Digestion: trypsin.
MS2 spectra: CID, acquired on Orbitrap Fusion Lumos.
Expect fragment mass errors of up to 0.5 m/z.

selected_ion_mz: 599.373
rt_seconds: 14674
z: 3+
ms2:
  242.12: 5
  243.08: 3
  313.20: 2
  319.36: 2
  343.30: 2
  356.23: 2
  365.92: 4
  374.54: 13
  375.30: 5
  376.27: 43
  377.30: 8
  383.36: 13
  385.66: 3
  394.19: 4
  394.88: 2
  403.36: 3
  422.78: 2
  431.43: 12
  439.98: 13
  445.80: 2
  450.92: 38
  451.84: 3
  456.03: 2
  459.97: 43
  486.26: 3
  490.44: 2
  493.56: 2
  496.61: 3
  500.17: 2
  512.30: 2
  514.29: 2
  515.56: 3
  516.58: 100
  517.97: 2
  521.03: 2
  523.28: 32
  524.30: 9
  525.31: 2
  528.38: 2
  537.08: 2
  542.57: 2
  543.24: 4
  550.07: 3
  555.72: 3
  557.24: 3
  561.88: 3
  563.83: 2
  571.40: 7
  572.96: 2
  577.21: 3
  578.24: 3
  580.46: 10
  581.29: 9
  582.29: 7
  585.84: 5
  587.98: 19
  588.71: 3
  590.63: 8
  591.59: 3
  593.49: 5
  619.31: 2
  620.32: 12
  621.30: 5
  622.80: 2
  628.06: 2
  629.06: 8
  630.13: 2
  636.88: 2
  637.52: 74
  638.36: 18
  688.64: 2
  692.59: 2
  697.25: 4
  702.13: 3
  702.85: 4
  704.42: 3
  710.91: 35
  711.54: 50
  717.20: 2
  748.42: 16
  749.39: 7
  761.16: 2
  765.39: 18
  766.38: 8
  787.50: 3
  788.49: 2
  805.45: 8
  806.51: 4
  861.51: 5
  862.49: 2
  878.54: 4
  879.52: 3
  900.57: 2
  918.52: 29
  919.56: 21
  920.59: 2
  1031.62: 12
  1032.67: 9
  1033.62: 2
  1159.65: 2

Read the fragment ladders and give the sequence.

The neutral mass of the precursor (m/z 599.373, 3+) is 1795.097 Da.

y ions in order from the C-terminus, measured from water plus a proton (19.018):
y1 376.27: +357.25 = K(+229.16)
y2 523.28: +147.01 = F
y4 765.39: +242.11 = a gap (could be E + L/I, or N + Q, in either order)
y5 878.54: +113.15 = L/I
Between the last y ion and the whole peptide (MH+): 917.56 = a gap, left open

Here is the b series, read from the N-terminus and starting from a proton (1.007):
b(n) 704.42: +703.41 = a gap, left open
b(n) 805.45: +101.03 = T
b(n) 918.52: +113.07 = L/I
b(n) 1031.62: +113.10 = L/I
b(n) 1159.65: +128.03 = Q
Subtracting water and the last b ion from MH+: 618.44 = a gap, left open

Given the precursor mass, the b ion at 1159.65 and the y ion at 523.28 break bonds that are 114.18 apart: N

Combined: <gap 703.41>TLLQNFK[TMT6plex]. These steps give only the mass of each gap. Each L may be isoleucine.

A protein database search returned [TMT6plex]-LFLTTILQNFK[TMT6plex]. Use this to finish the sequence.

[TMT6plex]-LFLT weighs 703.447, for the gap of 703.41.
Calculated mass 1795.101 Da; observed 1795.097 Da.

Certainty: 99%
Annotation: y1 (376.27) | y1 M+1 (377.30) | y4 2+ (383.36) | y5-NH3 2+ (431.43) | y5 2+ (439.98) | b6-H2O 2+ (450.92) | b6 2+ (459.97) | b7 2+ (516.58) | y2 (523.28) | y2 M+1 (524.30) | b8 2+ (580.46) | y3-H2O (619.31) | y3-NH3 (620.32) | y3-NH3 M+1 (621.30) | b9 2+ (637.52) | b4 (704.42) | b10 2+ (710.91) | y4-NH3 (748.42) | y4-NH3 M+1 (749.39) | y4 (765.39) | y4 M+1 (766.38) | b5 (805.45) | b5 M+1 (806.51) | y5 (878.54) | y5 M+1 (879.52) | b6-H2O (900.57) | b6 (918.52) | b6 M+1 (919.56) | b7 (1031.62) | b7 M+1 (1032.67) | b8 (1159.65)